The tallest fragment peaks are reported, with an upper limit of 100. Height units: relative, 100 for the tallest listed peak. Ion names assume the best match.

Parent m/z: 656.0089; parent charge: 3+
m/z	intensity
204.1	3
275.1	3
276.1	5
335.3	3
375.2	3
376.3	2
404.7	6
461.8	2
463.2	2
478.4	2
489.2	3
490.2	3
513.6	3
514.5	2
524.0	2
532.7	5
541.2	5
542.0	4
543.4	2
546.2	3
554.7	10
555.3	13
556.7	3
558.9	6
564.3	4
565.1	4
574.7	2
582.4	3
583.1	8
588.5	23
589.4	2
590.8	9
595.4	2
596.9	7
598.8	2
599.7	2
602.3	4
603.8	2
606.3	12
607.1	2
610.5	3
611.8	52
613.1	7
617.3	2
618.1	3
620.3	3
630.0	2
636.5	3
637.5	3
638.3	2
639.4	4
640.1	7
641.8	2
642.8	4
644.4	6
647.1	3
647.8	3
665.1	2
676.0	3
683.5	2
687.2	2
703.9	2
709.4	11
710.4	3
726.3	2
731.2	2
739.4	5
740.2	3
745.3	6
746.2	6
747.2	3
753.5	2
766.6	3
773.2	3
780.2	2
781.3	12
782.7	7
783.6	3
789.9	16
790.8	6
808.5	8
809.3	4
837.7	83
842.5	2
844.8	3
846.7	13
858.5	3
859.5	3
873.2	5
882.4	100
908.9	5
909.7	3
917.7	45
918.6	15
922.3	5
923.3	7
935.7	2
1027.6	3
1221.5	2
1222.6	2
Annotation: {"204.1": "y2 +AN", "275.1": "y3 +A", "489.2": "y5 +TI", "617.3": "y6 +Q", "745.3": "y7 +Q", "858.5": "y8 +I", "709.4": "b4", "808.5": "b5 +V", "554.7": "b7^2 +NW", "1221.5": "b8 +I", "789.9": "b11^2 +QQT", "846.7": "b12^2 +I", "882.4": "b13^2 +A", "917.7": "b14^2 +A", "837.7": "b12-H2O^2", "781.3": "b11-H2O^2 or b11-NH3^2", "710.4": "b4 iso1", "809.3": "b5 iso1", "1222.6": "b8 iso1"}
Match: (+229.16)-VCNYVNWIQQTIAAN
Match confidence: 90%
Calculated mass: 1964.9981 Da
Matched intensity: 46%
Cleavages seen: 10 of 14
Protein: Trypsin (P00761)
Organism: Sus scrofa
Measured neutral mass: 1965.005 Da

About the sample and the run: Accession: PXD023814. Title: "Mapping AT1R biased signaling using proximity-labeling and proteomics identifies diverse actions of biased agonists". The sample was sourced from Homo sapiens. Sample conditions: material: cells (streptavidin-enriched proximity-labeled proteins); genotype: doxycycline-inducible AT1R-APEX overexpression; extract: biotin-streptavidin enrichment; method: TMT multiplexed labeling, Orbitrap. For digestion, trypsin was used. Precursor fragmentation: CID. MS2 resolution: low (0.5 m/z tolerance).